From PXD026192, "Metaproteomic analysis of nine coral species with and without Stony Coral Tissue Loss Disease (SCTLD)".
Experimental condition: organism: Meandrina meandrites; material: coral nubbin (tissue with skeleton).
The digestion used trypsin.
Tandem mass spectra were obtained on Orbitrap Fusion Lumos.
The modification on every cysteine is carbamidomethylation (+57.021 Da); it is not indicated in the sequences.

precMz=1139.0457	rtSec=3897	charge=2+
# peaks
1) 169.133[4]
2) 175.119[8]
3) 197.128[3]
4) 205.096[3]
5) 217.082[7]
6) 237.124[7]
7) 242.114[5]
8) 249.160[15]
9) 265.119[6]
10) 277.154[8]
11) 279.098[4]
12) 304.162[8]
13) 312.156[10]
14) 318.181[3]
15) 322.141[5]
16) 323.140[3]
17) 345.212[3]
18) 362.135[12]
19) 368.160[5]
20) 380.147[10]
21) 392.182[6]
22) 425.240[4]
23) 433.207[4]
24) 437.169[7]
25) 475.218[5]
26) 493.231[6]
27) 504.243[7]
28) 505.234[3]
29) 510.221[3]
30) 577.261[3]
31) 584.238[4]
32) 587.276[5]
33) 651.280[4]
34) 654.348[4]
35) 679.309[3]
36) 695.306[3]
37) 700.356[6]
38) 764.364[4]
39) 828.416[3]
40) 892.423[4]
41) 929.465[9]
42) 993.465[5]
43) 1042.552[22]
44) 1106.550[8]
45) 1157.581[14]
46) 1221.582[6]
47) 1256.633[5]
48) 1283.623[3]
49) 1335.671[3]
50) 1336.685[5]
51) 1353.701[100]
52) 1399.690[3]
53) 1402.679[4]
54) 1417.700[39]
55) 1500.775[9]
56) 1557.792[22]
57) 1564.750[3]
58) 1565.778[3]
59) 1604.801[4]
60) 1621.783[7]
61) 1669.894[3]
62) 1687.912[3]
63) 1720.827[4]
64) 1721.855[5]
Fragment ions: {"y12-CH4SO": 1353.701, "y12": 1417.700, "y14-CH4SO": 1557.792, "y9-CH4SO": 1042.552, "a2": 249.160, "y10-CH4SO": 1157.581, "internal-YDT-H2O": 362.135, "internal-YDT": 380.147, "internal-PVD": 312.156, "y8-CH4SO": 929.465, "y13-CH4SO": 1500.775, "b2": 277.154, "y9": 1106.550, "y2": 304.162, "y1": 175.119, "y4": 504.243, "internal-DTYG": 437.169, "y14": 1621.783, "b3": 392.182, "y10": 1221.582, "b4": 493.231, "y12-H2O^2+": 700.356, "internal-YGF": 368.160, "y8": 993.465, "internal-TYG": 322.141, "b4-H2O": 475.218, "y5-CH4SO": 587.276, "y7": 892.423, "internal-PVDL": 425.240, "y5": 651.280, "y3": 433.207, "y6": 764.364, "internal-PVDLTQ": 654.348, "y12-H2O": 1399.690, "y7-CH4SO": 828.416, "y13": 1564.750, "b6-H2O": 695.306}
Top candidate: LYDTYGFPVDLTQLM(+15.99)AEER
Confidence: high
Calculated mass: 2276.0671 Da
Mass error: +4.3 ppm
Intensity explained: 79%
Bonds covered: 16 of 18
Measured neutral mass: 2276.077 Da
Order taken from the database: L1-Y2, P8-V9